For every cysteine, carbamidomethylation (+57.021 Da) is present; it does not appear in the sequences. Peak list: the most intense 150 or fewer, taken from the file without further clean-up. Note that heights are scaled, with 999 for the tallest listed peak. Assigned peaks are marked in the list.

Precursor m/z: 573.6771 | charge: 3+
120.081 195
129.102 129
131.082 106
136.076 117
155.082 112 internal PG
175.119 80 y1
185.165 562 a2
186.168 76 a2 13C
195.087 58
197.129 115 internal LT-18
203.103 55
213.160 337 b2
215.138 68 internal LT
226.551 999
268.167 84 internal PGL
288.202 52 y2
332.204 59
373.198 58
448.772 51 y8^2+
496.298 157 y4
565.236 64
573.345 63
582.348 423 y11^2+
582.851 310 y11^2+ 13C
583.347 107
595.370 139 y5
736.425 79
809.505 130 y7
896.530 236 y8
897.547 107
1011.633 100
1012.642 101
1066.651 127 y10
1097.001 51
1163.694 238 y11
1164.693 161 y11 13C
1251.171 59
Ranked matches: {"IVLTEPGLSTIVHAIR": "99%"}
PTMs: none
Formula: C78H135N21O22
Matched intensity: 58%
Bond coverage: 9 of 15
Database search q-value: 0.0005
Termini: one end was not made by the enzyme

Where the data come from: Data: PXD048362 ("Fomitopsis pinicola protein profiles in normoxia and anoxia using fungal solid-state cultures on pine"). The sample material stems from Fomitopsis pinicola. Protease used: trypsin. Data acquired on Orbitrap Exploris 480.